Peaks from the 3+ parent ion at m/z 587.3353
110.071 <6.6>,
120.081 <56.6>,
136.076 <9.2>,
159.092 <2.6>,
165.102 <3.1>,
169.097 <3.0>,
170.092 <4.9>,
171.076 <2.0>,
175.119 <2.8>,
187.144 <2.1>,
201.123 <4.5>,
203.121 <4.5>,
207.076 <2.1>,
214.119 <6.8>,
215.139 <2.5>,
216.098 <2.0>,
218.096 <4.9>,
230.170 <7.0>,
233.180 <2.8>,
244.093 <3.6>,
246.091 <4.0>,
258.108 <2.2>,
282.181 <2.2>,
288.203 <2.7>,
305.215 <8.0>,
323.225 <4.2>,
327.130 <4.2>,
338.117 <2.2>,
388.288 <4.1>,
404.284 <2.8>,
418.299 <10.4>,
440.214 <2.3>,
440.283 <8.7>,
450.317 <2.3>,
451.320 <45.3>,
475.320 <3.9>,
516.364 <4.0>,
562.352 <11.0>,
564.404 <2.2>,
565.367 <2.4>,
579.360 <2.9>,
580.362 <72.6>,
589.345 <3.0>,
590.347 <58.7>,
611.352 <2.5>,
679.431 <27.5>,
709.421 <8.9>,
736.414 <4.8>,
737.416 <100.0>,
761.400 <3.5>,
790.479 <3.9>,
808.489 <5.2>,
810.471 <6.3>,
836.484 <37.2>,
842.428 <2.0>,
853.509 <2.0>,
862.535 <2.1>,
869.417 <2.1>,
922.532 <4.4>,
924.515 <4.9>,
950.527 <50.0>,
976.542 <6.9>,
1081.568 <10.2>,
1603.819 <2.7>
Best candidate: [TMTpro]-LGDFVNMVEK[TMTpro]
How sure: confident
Mods: a TMTpro tag on the N-terminus and a TMTpro tag on K10; Formula: C67[13C]14H132N14[15N]4O22S; Precursor mass error: +0.3 ppm; Intensity explained: 78%; Backbone bonds with an ion: 9 of 9; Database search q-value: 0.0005
Assigned peaks: 120.081 Imm-F, 214.119 int. VN, 218.096 int. NM-CO, 246.091 int. NM, 305.215 tag ion, 418.299 b1+, 451.320 y1+, 475.320 b2+, 562.352 a3+, 580.362 y2+, 590.347 b3+, 679.431 y3+, 709.421 a4+, 737.416 b4+, 808.489 a5+, 810.471 y4+, 836.484 b5+, 922.532 a6+, 924.515 y5+, 950.527 b6+, 1081.568 b7+

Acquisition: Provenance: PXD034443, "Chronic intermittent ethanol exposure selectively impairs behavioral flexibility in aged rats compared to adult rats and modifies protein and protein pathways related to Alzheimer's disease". Sample: Rattus norvegicus. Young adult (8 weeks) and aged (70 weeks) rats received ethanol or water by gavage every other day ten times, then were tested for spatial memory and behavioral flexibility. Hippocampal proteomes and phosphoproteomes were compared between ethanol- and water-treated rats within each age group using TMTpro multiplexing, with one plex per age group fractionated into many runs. Sample details: material: hippocampus; time: young adult (8 weeks old at start); tmt mix: ethanol gavage and water gavage rats; fraction: 10. Proteins were cut into peptides with trypsin. Tandem mass spectra were obtained on Q Exactive HF.